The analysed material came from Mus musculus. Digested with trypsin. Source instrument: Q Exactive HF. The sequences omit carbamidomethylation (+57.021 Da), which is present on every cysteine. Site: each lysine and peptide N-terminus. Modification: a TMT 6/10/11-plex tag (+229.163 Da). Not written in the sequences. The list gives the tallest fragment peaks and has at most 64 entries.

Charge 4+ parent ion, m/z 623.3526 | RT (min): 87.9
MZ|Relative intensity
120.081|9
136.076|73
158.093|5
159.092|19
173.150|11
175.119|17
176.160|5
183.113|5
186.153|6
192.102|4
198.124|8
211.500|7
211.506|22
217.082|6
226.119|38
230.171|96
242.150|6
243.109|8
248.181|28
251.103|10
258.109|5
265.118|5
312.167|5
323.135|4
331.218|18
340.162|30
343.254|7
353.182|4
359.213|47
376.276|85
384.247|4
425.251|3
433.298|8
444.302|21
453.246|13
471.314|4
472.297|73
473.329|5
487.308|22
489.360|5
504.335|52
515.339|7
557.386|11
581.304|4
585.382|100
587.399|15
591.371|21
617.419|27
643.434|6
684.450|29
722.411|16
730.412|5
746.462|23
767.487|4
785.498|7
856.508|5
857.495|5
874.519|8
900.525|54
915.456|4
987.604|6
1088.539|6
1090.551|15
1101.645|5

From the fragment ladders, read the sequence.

The neutral mass of the precursor (m/z 623.3526, 4+) is 2489.381 Da.

y series from the C-terminal end, starting value H2O + H+ (19.018):
y1 376.276: +357.258 = K(+229.16)
y2 504.335: +128.059 = Q
y3 617.419: +113.084 = L/I
y4 746.462: +129.043 = E
y5 874.519: +128.057 = Q
y6 987.604: +113.085 = L/I
y7 1101.645: +114.041 = N
The last y ion falls 1388.74 short of MH+, which corresponds to a gap of unknown composition

b ladder from the N-terminus, baseline proton = 1.007:
b1 359.213: +358.206 = E with the terminal +229.16
b2 472.297: +113.084 = L/I
b3 585.382: +113.085 = L/I
b4 684.450: +99.068 = V
b5 785.498: +101.048 = T
b6 900.525: +115.027 = D

Across the two ladders, b 900.525 to the complement of y 1101.645: 489.23 = a gap of unknown composition

These singly charged ions give only part of the sequence: ELLVTD(489.23 Da)NLQELQK. L stands for leucine or isoleucine, which have the same mass.

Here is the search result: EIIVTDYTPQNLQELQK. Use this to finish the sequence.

- YTPQ: calculated 489.222, observed 489.23
Its calculated mass is 2489.378 Da, and the precursor gives 2489.381.

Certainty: 99%
Peak identities: immonium Y = 136.076; PQ-CO internal = 198.124; TD internal = 217.082; PQ internal = 226.119; whole tag = 230.171; LQ internal = 242.150; QN internal = 243.109; QE internal = 258.109; YT internal = 265.118; a1 = 331.218; PQN internal = 340.162; b1 = 359.213; y1 = 376.276; a2 = 444.302; PQNL internal = 453.246; b2 = 472.297; y2-NH3 = 487.308; y2 = 504.335; a3 = 557.386; PQNLQ internal = 581.304; b3 = 585.382; y3 = 617.419; b4 = 684.450; y4 = 746.462; b5-H2O = 767.487; b5 = 785.498; y5-H2O = 856.508; y5-NH3 = 857.495; y5 = 874.519; b6 = 900.525; y6 = 987.604; y7 = 1101.645